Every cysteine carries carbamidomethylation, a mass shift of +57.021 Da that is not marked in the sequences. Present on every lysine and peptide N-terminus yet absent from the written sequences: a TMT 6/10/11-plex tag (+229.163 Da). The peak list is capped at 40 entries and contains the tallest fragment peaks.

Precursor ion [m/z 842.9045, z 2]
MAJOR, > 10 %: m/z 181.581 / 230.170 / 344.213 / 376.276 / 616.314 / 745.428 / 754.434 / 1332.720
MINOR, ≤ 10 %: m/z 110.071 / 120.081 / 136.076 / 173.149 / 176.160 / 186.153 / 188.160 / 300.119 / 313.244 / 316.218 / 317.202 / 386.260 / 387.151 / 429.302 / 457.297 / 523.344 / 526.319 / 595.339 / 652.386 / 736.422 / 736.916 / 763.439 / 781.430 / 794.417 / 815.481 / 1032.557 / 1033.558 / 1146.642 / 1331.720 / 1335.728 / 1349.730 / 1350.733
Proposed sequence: NLS(+79.97)S(+79.97)LEEFK
Match probability: 99%
Other contenders: nothing close
Mods: phosphorylation on S3 and phosphorylation on S4 | Theoretical neutral mass: 1683.7928 Da | Precursor mass error: +1.0 ppm | Bond coverage: 6 of 8
Explained peaks: 120.081 immonium F | 230.170 intact tag | 316.218 a1 | 344.213 b1 | 376.276 y1 | 429.302 a2 | 457.297 b2 | 523.344 y2 | 526.319 b3-H3PO4 | 652.386 y3 | 781.430 y4

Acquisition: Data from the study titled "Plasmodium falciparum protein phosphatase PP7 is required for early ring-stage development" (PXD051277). The origin of the sample is Plasmodium falciparum 3D7. The sample: strain: 3D7 DiCre PP7-HA:loxP; material: schizonts (saponin-lysed parasite pellet); medium: RPMI 1640 with Albumax II in human erythrocytes; extract: SMOAC phosphopeptide enrichment, basic reversed-phase fractionation; tmt channels: vehicle (DMSO) vs rapamycin-induced PP7 disruption, 5 each; fraction: fraction 4. The proteins were cleaved with trypsin. Setup: Orbitrap Eclipse, HCD.